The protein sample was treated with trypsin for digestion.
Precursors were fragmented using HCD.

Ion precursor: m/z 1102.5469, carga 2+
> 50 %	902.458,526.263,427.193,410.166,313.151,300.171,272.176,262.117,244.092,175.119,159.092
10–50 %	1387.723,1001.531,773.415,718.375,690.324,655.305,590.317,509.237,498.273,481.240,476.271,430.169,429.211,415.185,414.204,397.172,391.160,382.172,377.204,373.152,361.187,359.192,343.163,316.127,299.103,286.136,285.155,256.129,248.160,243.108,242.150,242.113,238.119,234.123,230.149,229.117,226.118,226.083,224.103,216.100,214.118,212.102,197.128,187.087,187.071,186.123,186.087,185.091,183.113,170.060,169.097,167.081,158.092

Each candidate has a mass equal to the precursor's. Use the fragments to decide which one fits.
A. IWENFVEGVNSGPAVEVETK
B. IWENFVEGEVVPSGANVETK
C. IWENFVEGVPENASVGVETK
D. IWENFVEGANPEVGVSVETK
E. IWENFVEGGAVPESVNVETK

IWENFVEGEVVPSGANVETK, option B. b and y ions matched: 6 for A, 10 for B, 6 for C, 6 for D and 7 for E.

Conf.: confident
Fragment assignments: immonium W at 159.092, internal-SGA at 216.100, internal-PSG-H2O at 224.103, y2-H2O+ at 230.149, internal-PSG at 242.113, internal-GAN at 243.108, y2+ at 248.160, a2+ at 272.176, internal-ANV at 285.155, b2+ at 300.171, internal-PSGA at 313.151, internal-NVE at 343.163, y3-H2O+ at 359.192, internal-NFV at 361.187, internal-ENF-H2O at 373.152, y3+ at 377.204, internal-ENF at 391.160, internal-VEGE at 415.185, internal-PSGAN at 427.193, b3+ at 429.211, internal-WEN at 430.169, y4+ at 476.271, internal-PSGANV at 526.263, y5+ at 590.317, b5+ at 690.324, y7+ at 718.375, y9+ at 902.458, y10+ at 1001.531